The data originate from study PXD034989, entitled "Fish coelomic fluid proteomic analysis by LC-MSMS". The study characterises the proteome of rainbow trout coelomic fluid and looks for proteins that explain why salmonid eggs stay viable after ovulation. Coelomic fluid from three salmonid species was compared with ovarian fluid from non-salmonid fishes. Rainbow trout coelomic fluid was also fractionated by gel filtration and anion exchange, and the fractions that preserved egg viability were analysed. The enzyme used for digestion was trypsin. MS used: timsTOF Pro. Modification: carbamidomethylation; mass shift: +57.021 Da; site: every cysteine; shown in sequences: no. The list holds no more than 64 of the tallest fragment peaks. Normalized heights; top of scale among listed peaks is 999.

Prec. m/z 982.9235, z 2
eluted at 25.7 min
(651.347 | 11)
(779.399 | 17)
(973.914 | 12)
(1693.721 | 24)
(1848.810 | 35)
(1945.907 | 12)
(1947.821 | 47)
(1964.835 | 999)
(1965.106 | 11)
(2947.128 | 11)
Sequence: DGVTCEASNDHGAASQAFK [60%]
Measured neutral mass: 1963.832 Da
What each peak is: parent 1964.835; y16 1693.721; y8 779.399; parent-18^2 973.914; y6 651.347